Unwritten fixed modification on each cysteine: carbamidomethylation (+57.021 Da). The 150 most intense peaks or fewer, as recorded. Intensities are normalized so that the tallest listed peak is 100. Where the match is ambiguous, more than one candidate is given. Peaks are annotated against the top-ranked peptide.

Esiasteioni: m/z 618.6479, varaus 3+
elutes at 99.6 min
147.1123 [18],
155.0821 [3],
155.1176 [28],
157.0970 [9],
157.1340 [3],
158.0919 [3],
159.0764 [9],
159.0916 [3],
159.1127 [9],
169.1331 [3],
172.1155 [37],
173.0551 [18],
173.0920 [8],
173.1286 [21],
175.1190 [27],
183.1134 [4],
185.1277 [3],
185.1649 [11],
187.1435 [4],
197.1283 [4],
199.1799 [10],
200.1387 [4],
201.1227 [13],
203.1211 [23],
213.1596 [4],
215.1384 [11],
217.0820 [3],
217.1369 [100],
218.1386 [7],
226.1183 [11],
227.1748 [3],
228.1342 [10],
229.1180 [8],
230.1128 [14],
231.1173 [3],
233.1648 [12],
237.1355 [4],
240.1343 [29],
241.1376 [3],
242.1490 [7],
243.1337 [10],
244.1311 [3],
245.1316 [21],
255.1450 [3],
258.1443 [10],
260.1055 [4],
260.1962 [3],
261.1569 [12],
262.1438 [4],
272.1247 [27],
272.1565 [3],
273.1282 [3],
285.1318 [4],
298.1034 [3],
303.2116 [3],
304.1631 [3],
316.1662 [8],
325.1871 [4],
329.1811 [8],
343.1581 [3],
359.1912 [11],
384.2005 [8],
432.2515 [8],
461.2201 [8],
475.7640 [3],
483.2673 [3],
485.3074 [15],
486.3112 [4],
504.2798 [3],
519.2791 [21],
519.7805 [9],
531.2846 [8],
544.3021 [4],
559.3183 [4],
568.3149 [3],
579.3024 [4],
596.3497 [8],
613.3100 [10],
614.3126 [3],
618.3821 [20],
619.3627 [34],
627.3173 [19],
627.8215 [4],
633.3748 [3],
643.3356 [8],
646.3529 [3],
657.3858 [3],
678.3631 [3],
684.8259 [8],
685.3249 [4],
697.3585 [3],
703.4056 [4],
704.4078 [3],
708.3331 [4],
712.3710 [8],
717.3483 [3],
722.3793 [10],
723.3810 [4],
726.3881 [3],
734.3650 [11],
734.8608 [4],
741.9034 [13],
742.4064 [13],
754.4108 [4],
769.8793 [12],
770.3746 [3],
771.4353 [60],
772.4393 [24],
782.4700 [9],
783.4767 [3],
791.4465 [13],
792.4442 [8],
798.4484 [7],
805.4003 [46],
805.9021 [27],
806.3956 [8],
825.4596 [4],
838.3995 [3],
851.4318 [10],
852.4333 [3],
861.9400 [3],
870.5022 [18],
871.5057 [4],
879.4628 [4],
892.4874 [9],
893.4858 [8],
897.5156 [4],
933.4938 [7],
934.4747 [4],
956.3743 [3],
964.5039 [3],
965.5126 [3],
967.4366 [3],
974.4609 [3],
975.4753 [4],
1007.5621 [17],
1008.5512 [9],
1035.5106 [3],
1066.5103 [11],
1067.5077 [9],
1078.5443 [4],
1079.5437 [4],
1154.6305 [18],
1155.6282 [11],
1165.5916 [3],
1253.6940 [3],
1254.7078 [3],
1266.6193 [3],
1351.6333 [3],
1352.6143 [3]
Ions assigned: 175.1190 [y1]; 568.3149 [y4]; 697.3585 [y5]; 475.7640 [y7(2+)]; 519.2791 [y8(2+)]; 627.3173 [y10(2+)]; 684.8259 [y11(2+)]; 734.3650 [y12(2+)]; 769.8793 [y13(2+)]; 805.4003 [y14(2+)]; 861.9400 [y15(2+)]; 245.1316 [b2]; 316.1662 [b3]; 158.0919 [y1-NH3]; 933.4938 [y7-NH3]; 1351.6333 [y11-NH3]; 217.1369 [a2]; 242.1490 [AAV internal]; 218.1386 [a2 iso1]; 519.7805 [y8(2+) iso1]; 627.8215 [y10(2+) iso1]; 685.3249 [y11(2+) iso1]; 734.8608 [y12(2+) iso1]; 770.3746 [y13(2+) iso1]; 805.9021 [y14(2+) iso1]
Proposed peptides: {"MIAAVDTDSPREVFFR": "99%"}
Modified residues: none
Molecular formula: C82H128N22O25S
Precursor error: +4.1 ppm
Species: Homo sapiens
Observed mass: 1852.922 Da

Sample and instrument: The sample was sourced from Homo sapiens. The sample: material: primary meningeal cells; extract: tryptic digest, total proteome. Proteolysis was carried out with trypsin. Data were collected on Q Exactive HF.